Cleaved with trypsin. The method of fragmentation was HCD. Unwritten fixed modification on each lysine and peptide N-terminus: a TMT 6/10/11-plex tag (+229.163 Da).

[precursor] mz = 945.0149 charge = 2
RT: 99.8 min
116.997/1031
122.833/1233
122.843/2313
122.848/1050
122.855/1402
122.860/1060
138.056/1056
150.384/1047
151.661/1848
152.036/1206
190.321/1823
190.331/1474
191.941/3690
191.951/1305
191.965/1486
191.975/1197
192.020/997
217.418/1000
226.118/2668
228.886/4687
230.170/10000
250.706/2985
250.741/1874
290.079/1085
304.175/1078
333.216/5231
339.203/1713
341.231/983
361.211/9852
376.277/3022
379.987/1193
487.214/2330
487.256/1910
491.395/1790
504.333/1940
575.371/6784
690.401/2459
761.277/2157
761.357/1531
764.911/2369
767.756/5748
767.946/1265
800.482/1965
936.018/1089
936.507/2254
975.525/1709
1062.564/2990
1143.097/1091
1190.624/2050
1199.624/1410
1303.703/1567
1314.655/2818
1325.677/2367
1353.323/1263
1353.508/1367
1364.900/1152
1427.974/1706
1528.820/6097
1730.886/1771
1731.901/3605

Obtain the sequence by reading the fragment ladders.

Precursor m/z = 945.0149, charge = 2+, neutral mass = 1888.015 Da.

Stepping through the y ions from the C-terminus, beginning from water plus a proton (19.018):
y1 376.277: +357.259 = K(+229.16)
y2 504.333: +128.056 = Q
y3 575.371: +71.038 = A
y4 690.401: +115.030 = D
y 975.525: +285.124 = possibly E + R
y 1062.564: +87.039 = S
y 1190.624: +128.060 = Q
y 1303.703: +113.079 = L/I
y 1528.820: +225.117 = possibly P + Q
From the last y ion up to MH+: 360.20 = M with the terminal +229.16

Stepping through the b ions from the N-terminus, beginning from a proton (1.007):
b1 361.211: +360.204 = M with the terminal +229.16
b 1199.624: +838.413 = a gap (residues unknown)
b 1314.655: +115.031 = D
From: last b ion; to: whole peptide (MH+ - H2O); difference: 556.36 = a gap (residues unknown)

Putting the steps together: M[225.117 Da]LQS[285.124 Da]DAQK. This is not a full sequence. L stands for leucine or isoleucine, which have the same mass.

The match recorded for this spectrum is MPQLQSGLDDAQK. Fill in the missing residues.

PQ weighs 225.111, for the gap of 225.117.
GLD weighs 285.132, for the gap of 285.124.
Total: 1888.013 Da calculated, 1888.015 Da from the precursor.

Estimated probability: 99%
Identified fragments: y1 376.277; y2 504.333; y3 575.371; y4 690.401; y7 975.525; y8 1062.564; y9 1190.624; y10 1303.703; y12 1528.820; y12++ 764.911; b1 361.211; b9 1199.624; b10 1314.655; a1 333.216; p-H2O++ 936.018; p-NH3++ 936.507; internal PQL 339.203; whole tag 230.170